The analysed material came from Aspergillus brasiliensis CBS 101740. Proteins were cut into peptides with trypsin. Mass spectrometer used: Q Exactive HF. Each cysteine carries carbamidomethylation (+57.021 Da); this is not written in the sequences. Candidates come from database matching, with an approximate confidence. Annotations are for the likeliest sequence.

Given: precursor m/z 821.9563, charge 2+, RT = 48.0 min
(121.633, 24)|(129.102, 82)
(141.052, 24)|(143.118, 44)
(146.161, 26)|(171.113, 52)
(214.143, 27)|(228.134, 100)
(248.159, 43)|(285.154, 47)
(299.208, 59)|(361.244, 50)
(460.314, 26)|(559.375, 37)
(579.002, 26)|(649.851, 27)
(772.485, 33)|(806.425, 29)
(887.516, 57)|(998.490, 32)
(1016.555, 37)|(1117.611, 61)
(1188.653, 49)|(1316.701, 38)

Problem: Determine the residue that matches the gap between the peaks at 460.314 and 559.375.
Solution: The spacing comes out at 99.061. That corresponds to valine (V), residue mass 99.068.

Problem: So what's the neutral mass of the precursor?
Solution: Neutral mass = 2 × (m/z − 1.00728) = 1641.898 Da.

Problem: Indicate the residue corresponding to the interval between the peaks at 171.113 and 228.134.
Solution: Subtraction gives 57.021, which matches the residue mass of glycine (G) (57.021).

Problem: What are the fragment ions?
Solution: 248.159 = y2 +TK; 361.244 = y3 +I; 460.314 = y4 +V; 559.375 = y5 +V; 772.485 = y8 +GGV; 887.516 = y9 +N(+0.98); 1016.555 = y10 +E; 1117.611 = y11 +T; 1188.653 = y12 +A; 1316.701 = y13 +Q; 171.113 = b2 +AV; 228.134 = b3 +G; 129.102 = y1-H2O; 649.851 = y13-H2O 2+; 143.118 = a2; 285.154 = internal GVQ

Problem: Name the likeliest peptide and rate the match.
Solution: AVGVQATEN(+0.98)GGVVVITK
Certainty: secure, 99%